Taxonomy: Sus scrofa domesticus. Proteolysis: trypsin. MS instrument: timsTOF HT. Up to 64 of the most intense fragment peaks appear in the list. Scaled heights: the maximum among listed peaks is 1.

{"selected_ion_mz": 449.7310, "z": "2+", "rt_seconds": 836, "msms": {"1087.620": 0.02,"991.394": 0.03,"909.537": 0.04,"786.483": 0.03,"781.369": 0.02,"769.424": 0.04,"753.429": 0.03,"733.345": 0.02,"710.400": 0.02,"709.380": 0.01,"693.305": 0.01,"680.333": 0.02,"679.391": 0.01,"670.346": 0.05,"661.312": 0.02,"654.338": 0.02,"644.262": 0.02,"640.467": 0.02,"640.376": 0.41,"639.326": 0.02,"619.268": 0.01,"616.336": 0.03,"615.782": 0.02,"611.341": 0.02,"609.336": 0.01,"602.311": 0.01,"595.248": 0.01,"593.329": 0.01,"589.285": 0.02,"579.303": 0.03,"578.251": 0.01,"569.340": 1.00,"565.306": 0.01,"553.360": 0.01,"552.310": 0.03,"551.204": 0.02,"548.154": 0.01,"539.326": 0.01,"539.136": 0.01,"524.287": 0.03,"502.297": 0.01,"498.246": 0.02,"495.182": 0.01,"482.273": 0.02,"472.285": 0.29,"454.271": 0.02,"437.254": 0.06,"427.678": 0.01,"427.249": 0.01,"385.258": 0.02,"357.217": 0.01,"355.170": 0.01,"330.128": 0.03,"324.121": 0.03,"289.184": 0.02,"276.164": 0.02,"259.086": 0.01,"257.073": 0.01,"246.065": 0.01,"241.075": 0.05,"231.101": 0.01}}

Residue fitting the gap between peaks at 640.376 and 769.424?
The interval measures 129.048 and matches glutamate (E), residue mass 129.043.

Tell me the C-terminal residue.
Proline, symbol P.

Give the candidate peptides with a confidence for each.
EEAPSLRP
ID confidence: very high, 99%

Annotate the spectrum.
a_2+	231.101
y_5-H2O++	276.164
b_3+	330.128
y_3+	385.258
y_4-H2O+	454.271
y_4+	472.285
y_5-NH3+	552.310
y_5+	569.340
y_6+	640.376
y_7+	769.424

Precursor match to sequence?
Referenced to the computed m/z of 449.7351, the error is -9.1 ppm.